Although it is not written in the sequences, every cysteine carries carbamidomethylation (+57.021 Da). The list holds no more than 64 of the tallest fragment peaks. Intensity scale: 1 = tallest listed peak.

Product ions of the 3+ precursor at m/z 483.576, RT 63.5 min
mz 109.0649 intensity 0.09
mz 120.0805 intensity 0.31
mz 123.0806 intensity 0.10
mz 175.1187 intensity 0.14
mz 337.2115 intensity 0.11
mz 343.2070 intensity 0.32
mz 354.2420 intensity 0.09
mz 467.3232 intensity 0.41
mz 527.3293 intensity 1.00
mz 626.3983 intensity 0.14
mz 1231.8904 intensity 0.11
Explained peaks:
- y5, 527.3293
- y3, 343.2070
- y1, 175.1187
- y6, 626.3983
Plausible peptides: {"GGSTGYDNAVALPAR": "90%"}
Mods: none; Calculated mass: 1447.7056 Da; Cleavages seen: 4 of 14; Order taken from the database: G1-A9, A11-L12, P13-A14

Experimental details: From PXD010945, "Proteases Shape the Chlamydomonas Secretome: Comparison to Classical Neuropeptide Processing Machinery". Source organism: Chlamydomonas reinhardtii. Soluble secretome of mating Chlamydomonas reinhardtii gametes (plus and minus mixed) was analysed to find proteases and cleaved extracellular matrix proteins such as pherophorins. Proteins were fractionated by SDS-PAGE gel slices and identified by LC-MS/MS. Runs are replicate secretome preparations without a comparison between conditions. Protein digestion was performed with trypsin. Data acquired on Orbitrap Fusion.